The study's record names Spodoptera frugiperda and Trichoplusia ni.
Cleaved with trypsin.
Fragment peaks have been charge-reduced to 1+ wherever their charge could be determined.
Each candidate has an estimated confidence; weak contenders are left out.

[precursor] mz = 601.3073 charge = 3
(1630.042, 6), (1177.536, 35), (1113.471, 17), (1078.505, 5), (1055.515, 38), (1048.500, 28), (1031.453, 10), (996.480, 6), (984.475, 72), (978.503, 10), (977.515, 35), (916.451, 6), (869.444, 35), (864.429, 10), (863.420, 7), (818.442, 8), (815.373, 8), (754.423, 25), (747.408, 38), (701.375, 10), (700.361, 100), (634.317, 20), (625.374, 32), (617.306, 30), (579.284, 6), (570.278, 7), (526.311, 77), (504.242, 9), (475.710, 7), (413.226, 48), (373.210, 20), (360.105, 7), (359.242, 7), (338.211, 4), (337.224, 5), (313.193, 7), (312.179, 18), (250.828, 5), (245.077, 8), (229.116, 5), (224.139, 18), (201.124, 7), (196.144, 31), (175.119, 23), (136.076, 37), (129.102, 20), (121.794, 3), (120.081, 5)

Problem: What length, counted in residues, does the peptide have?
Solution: Residues: 15.

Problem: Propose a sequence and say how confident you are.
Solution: KDIYNLADDEVLTHR
Probability correct: 99%
Not ruled out: -

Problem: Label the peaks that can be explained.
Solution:
ion	m/z
y4+	526.311
y8+	984.475
y3+	413.226
b6+	747.408
y9+	1055.515
imm(Y)	136.076
y7+	869.444
b10+	1177.536
y5+	625.374
b9+	1048.500
y6+	754.423
y1+	175.119
b5+	634.317
y2+	312.179
b7+	818.442
DE internal	245.077
y5++	313.193
DDE internal	360.105
b8-NH3+	916.451

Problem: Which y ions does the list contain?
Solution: y1, y2, y3, y4, y5, y6, y7, y8 and y9.

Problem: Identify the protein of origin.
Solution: Nucleolar protein 14 homolog (LOC113495399, A0A7E5VNI8, Trichoplusia ni), residues 116 to 130.

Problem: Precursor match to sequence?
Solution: Since the calculated m/z is 601.3075, the error works out to -0.3 ppm.

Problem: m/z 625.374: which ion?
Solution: The ion y5+ gives the peak at m/z 625.374; it corresponds to the last 5 residues (VLTHR), charge 1+.